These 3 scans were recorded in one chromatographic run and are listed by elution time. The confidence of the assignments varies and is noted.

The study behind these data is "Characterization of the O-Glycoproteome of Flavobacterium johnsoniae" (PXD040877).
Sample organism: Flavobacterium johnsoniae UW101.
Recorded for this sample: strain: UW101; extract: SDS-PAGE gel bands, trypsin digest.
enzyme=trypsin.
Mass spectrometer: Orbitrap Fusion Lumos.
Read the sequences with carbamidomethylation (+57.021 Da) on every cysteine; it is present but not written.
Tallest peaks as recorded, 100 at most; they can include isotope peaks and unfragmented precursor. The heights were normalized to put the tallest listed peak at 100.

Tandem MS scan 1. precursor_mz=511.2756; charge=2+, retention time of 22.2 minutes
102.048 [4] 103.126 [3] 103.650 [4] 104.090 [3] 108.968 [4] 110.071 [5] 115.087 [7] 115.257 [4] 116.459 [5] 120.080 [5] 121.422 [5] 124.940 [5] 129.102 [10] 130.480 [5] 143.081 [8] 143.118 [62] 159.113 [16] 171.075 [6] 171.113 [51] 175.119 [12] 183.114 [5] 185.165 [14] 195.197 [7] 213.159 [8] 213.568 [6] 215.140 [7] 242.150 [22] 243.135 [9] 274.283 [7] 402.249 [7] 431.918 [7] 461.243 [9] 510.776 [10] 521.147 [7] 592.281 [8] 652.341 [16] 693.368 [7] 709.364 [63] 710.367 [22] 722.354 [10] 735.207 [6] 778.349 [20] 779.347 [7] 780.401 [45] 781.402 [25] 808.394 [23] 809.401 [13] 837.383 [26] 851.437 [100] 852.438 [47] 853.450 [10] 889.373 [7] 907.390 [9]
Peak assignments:
  175.119 y1
  693.368 y5
  780.401 y6
  242.150 b2
  120.080 immonium F
  781.402 y6 iso1
Plausible peptides:
1. QISKDFQR (0.45)

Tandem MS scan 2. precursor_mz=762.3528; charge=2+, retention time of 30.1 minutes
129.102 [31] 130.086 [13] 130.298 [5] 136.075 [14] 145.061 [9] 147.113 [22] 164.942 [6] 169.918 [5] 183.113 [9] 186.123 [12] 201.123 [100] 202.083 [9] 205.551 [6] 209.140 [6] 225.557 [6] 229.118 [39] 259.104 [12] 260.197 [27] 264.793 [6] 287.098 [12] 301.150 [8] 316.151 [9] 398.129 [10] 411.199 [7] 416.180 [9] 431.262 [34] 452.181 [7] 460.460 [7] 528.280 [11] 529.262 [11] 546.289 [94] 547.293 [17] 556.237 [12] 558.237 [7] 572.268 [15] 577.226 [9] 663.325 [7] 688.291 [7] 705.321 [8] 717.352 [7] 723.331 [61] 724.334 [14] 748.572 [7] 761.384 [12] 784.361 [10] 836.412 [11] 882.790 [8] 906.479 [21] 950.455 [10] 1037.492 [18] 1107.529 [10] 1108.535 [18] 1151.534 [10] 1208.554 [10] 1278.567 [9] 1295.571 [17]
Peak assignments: no assignments
Plausible peptides: none found

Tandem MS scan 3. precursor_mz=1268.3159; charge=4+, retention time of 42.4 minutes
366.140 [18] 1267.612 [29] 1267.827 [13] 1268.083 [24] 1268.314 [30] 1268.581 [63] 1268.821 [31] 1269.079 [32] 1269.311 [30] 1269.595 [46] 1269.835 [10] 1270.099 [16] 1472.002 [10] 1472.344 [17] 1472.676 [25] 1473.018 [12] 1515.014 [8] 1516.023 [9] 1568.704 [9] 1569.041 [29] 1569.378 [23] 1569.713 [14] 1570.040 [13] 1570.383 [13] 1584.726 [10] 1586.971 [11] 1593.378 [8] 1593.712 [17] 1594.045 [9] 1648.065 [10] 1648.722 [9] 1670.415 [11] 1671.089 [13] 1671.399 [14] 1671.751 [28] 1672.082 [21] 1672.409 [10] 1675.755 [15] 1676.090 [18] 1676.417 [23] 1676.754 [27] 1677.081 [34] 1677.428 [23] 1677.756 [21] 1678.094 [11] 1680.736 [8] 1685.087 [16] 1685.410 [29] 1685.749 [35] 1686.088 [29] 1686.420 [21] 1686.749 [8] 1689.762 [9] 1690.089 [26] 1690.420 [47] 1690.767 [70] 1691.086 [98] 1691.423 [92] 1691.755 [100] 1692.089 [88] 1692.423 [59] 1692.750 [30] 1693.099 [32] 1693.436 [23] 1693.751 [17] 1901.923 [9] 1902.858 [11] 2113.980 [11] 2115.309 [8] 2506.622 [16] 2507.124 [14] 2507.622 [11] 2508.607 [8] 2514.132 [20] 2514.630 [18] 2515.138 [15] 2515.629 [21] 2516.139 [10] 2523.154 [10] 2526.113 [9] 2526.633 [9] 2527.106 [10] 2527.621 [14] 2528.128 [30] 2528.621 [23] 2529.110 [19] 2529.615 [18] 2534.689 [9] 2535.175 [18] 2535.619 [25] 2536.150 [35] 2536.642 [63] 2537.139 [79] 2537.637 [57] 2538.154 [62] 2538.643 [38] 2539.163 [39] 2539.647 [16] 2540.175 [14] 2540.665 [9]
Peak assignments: no assignments
Plausible peptides: unassigned